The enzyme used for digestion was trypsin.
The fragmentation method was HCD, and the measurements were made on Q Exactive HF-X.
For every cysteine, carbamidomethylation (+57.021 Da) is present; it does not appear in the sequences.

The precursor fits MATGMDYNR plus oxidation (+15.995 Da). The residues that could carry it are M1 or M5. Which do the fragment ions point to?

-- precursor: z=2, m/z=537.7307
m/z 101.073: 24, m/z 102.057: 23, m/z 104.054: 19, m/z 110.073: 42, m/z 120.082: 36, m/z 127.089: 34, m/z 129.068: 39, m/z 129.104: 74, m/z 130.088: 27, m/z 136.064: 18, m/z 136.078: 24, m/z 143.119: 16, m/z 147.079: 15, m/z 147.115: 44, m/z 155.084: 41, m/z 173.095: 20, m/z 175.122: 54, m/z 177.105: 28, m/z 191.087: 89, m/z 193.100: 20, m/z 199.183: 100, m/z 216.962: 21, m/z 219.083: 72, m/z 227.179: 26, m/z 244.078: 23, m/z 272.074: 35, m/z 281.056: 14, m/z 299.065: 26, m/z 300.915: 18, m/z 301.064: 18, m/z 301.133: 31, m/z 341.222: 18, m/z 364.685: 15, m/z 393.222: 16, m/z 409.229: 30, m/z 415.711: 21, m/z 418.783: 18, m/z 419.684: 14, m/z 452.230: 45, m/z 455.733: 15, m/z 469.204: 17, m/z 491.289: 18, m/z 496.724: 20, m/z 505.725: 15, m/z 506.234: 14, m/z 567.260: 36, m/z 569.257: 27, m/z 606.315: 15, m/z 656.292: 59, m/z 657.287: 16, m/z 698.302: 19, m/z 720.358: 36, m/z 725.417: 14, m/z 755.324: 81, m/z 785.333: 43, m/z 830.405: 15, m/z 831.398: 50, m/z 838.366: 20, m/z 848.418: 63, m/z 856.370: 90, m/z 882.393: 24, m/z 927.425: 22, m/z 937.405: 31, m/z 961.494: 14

b2 at 219.083, y6 at 755.324 and y7 at 856.370 will fit M1 but will not fit M5. M1 carries the modification: M[Oxidation]ATGMDYNR.

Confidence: secure
Ions assigned:
immonium M 104.054
immonium Y 136.078
b2-CH4SO 155.084
y1 175.122
a2 191.087
b2 219.083
y7-H2O²⁺ 419.684
y3 452.230
p-CH4SO²⁺ 505.725
y4 567.260
y5 698.302
y6 755.324
y7-H2O 838.366
y7 856.370